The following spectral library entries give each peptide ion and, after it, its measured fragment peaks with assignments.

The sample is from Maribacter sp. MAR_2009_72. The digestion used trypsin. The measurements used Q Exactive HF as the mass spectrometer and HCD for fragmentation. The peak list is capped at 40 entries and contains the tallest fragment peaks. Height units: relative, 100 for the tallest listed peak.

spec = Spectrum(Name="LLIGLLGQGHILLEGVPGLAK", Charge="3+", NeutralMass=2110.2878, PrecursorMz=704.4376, data={147.113: (9, "y1"), 199.181: (100, "a2"), 201.123: (9, "y2-NH3"), 211.145: 9, 215.139: 12, 218.150: (15, "y2"), 227.175: (77, "b2"), 244.165: 17, 268.165: (11, "internal PGL"), 284.197: (28, "internal LIG"), 339.203: (16, "internal PGLA"), 369.288: (8, "a4"), 397.280: (16, "b4"), 485.308: (96, "y5"), 493.252: 11, 510.366: (9, "b5"), 541.306: 9, 606.335: 8, 641.394: (15, "y7"), 669.370: 13, 694.880: 10, 719.416: 10, 744.931: (16, "y15²⁺"), 745.430: (17, "y15²⁺ isotope"), 770.434: (12, "y8"), 776.438: 11, 801.482: 20, 801.970: 13, 883.534: 17, 886.520: (29, "y18²⁺"), 887.492: 18, 889.516: 11, 943.068: (27, "y19²⁺"), 944.041: 20, 996.610: (21, "y10"), 1004.555: 10, 1044.551: 12, 1109.697: (8, "y11"), 1287.733: 13, 1400.824: 11})
Conf.: 99%

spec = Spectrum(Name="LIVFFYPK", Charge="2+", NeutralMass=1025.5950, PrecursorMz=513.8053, data={72.081: (10, "imm. V"), 84.045: 2, 84.081: (5, "imm. K-NH3"), 86.097: (100, "imm. L/I"), 110.071: 2, 120.081: (18, "imm. F"), 129.102: (7, "y1-H2O"), 130.086: (2, "y1-NH3"), 136.075: (4, "imm. Y"), 147.113: (7, "y1"), 175.119: 4, 185.166: 2, 199.181: (60, "a2"), 201.124: 2, 219.149: (4, "internal VF-CO"), 226.155: (6, "y2-H2O"), 227.175: (20, "b2"), 244.166: (36, "y2"), 247.144: (12, "internal VF"), 261.160: 2, 264.151: 2, 267.150: (2, "internal FF-CO"), 283.144: 3, 295.144: (2, "internal FF"), 304.103: 2, 337.100: 2, 349.193: 2, 394.213: (14, "internal VFF"), 407.229: (10, "y3"), 458.208: (2, "internal FFY"), 524.231: 6, 527.292: 3, 529.284: 3, 554.298: (7, "y4"), 639.256: 9, 674.361: 5, 701.366: (10, "y5"), 752.343: 7, 787.446: 2, 800.433: (18, "y6")})
Conf.: 99%

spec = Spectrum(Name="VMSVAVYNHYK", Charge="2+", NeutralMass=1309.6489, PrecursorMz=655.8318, data={110.071: (16, "imm. H"), 129.102: (30, "y1-H2O"), 130.086: (12, "y1-NH3"), 136.075: (14, "imm. Y"), 147.112: (14, "y1"), 155.118: 76, 159.113: (30, "internal SV-CO"), 185.165: 35, 187.107: (21, "internal SV"), 203.121: (100, "a2"), 213.160: 14, 219.080: (13, "internal MS"), 231.116: (50, "b2"), 258.144: (12, "internal SVA"), 300.138: (48, "b3-H2O"), 310.175: (12, "y2"), 318.147: (40, "b3"), 415.174: (12, "internal YNH"), 447.235: (27, "y3"), 447.725: (11, "y7²⁺"), 527.255: 18, 556.285: 35, 561.279: (13, "y4"), 585.282: 12, 591.314: 13, 611.359: 17, 627.355: 12, 628.358: 16, 637.326: 18, 638.354: 16, 724.345: (38, "y5"), 771.376: 12, 823.408: (33, "y6"), 866.406: 13, 877.417: (14, "y7-NH3"), 894.445: (82, "y7"), 993.518: (14, "y8"), 1080.542: (60, "y9"), 1096.488: 18, 1097.485: 23})
Conf.: 99%

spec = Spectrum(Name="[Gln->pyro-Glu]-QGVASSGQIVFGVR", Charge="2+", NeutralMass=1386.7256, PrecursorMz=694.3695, data={104.053: 30, 120.081: (23, "imm. F"), 129.102: 29, 136.076: 31, 147.113: 14, 175.119: (44, "y1"), 184.072: 11, 185.165: 15, 200.139: 19, 212.067: 23, 213.160: 19, 228.135: (15, "internal GVA"), 229.093: 62, 240.134: (23, "a3"), 258.145: (32, "internal VAS"), 268.130: (30, "b3"), 286.140: 54, 311.172: (13, "a4"), 331.209: (15, "y3"), 339.166: (17, "b4"), 342.177: 25, 357.215: 13, 375.197: 13, 426.199: (13, "b5"), 446.236: 28, 478.278: (32, "y4"), 525.266: 12, 547.284: 47, 577.347: (26, "y5"), 678.324: 12, 690.436: (16, "y6"), 698.396: 100, 845.464: 33, 875.511: (26, "y8"), 946.511: 23, 962.541: (30, "y9"), 985.523: 13, 1003.532: 87, 1049.573: (19, "y10"), 1102.597: (25, "y11-H2O")})
Conf.: 99%

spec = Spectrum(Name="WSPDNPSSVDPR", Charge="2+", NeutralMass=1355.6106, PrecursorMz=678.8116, data={130.065: 5, 156.081: 2, 159.091: (6, "imm. W"), 174.091: 1, 175.119: (5, "y1"), 185.092: (2, "internal SP"), 213.087: (5, "internal PD"), 213.379: 2, 228.113: 2, 246.122: (3, "a2"), 254.161: (1, "y2-H2O"), 255.143: (2, "y2-NH3"), 257.091: 5, 272.171: (100, "y2"), 274.118: (4, "b2"), 299.134: (2, "internal NPS"), 327.129: (10, "internal PDN"), 387.199: (1, "y3"), 486.216: (6, "internal PSSVD"), 511.214: (1, "internal PDNPS"), 542.255: (3, "y10²⁺"), 573.296: (1, "y5"), 583.218: (2, "b5-NH3"), 600.259: 2, 660.328: (2, "y6"), 757.383: (14, "y7"), 794.331: 2, 795.315: 2, 812.340: 13, 871.428: (5, "y8"), 899.373: 2, 986.450: (3, "y9"), 997.435: 2, 1083.502: (8, "y10"), 1084.521: 3, 1170.544: (2, "y11")})
Conf.: 99%